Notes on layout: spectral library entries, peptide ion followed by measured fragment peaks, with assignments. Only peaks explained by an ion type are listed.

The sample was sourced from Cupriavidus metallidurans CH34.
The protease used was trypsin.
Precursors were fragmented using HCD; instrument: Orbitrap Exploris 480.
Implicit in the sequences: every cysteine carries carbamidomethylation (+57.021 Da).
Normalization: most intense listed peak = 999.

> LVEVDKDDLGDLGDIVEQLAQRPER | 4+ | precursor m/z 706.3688
1199.592 [209] "b11"
1070.044 [330] "y19²⁺"
1012.532 [274] "y18²⁺"
980.529 [147] "y8-NH3"
898.477 [423] "y16²⁺"
870.765 [131] "y23³⁺"
812.444 [297] "y14²⁺"
755.902 [999] "y13²⁺"
727.397 [325] "y12²⁺"
669.880 [328] "y11²⁺"
613.341 [411] "y10²⁺"
563.806 [201] "y9²⁺"
499.287 [158] "y8²⁺"
423.266 [143] "b4-H2O"
342.205 [134] "b3"
244.130 [241] "int DK"
242.149 [144] "int QL"
229.120 [344] "int VE"
213.160 [376] "b2"
201.124 [460] "int VE-CO"
Estimated probability: 0.99

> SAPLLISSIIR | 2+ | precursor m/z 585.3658
1011.653 [291] "y9"
914.612 [432] "y8"
801.516 [999] "y7"
688.438 [750] "y6"
575.347 [735] "y5"
506.329 [121] "y9²⁺"
488.319 [102] "y4"
324.229 [320] "int PLL"
256.128 [117] "b3"
227.176 [188] "int LL"
211.144 [708] "int PL"
199.179 [185] "int LL-CO"
183.149 [776] "int PL-CO"
175.120 [183] "y1"
169.097 [97] "int AP"
159.076 [153] "b2"
131.082 [243] "a2"
Estimated probability: 0.99

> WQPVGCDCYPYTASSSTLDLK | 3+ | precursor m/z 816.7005
1282.634 [850] "y12"
1264.637 [241] "y12-H2O"
1185.597 [375] "y11"
1166.446 [349] "b9"
1022.536 [969] "y10"
921.488 [784] "y9"
903.468 [182] "y9-H2O"
850.444 [870] "y8"
763.422 [264] "y7"
728.312 [166] "b6"
689.235 [172] "int PVGCDC"
676.380 [194] "y6"
641.835 [189] "y12²⁺"
589.357 [193] "y5"
584.308 [188] "y11-H2O²⁺"
529.206 [650] "int PVGCD"
511.266 [409] "b4"
375.225 [387] "y3"
362.171 [292] "int PYT"
344.160 [567] "int PYT-H2O"
333.088 [227] "int GCD"
325.187 [206] "int QPV"
315.145 [791] "b2"
298.117 [664] "b2-NH3"
261.123 [418] "int YP"
260.197 [525] "y2"
233.128 [999] "int YP-CO"
197.127 [224] "int PV"
173.093 [166] "int TA"
169.133 [337] "int PV-CO"
Estimated probability: 0.99

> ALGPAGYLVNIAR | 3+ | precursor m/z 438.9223
905.515 [267] "y8"
685.434 [373] "y6"
572.351 [670] "y5"
473.281 [999] "y4"
456.255 [213] "y4-NH3"
359.239 [231] "y3"
246.156 [334] "y2"
226.119 [237] "int GPA"
185.129 [354] "b2"
175.118 [532] "y1"
171.112 [139] "int LG"
158.092 [155] "y1-NH3"
157.134 [862] "a2"
155.082 [292] "int GP"
143.118 [110] "int LG-CO"
Estimated probability: 0.99